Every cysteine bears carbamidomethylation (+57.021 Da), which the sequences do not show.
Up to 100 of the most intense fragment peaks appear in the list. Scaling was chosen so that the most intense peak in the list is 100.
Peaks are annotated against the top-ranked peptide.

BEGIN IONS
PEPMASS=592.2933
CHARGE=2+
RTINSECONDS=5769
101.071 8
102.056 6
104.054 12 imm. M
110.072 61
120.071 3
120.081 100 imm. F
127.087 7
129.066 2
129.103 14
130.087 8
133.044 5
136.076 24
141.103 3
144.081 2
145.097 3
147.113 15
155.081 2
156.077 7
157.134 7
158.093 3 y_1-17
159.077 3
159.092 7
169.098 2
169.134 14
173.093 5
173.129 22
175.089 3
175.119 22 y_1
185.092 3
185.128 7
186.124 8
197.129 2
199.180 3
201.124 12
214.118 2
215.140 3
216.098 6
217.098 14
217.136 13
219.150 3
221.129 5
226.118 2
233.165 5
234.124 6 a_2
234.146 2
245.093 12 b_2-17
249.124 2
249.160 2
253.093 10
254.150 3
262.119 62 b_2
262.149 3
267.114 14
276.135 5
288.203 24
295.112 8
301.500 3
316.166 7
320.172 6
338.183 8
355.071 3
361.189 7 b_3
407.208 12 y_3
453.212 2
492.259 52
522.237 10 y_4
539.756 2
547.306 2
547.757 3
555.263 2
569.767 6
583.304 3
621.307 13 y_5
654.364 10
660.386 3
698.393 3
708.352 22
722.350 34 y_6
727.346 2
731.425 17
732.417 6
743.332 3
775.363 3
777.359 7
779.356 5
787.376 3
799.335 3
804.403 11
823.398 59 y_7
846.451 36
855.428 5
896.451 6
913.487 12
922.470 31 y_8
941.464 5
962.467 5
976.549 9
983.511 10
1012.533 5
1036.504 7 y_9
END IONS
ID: FNVTTVDMTR (99%)
Modified residues: none
Elemental formula: C50H82N14O17S
Calculated monoisotopic mass: 1182.5703 Da
Precursor error: +1.5 ppm
Matched intensity: 36%
Bonds covered: 8 of 9
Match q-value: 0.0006
Measured neutral mass: 1182.572 Da
Residues whose order the peaks leave open: M8-T9

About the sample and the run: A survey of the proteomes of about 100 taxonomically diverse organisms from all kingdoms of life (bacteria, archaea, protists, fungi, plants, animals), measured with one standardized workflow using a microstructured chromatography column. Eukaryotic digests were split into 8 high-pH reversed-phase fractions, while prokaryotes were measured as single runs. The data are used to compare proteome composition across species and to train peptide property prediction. Experimental condition: organism: Gallus gallus; fraction: high-pH fraction 7. Proteolysis was carried out with trypsin. Setup: Q Exactive, HCD.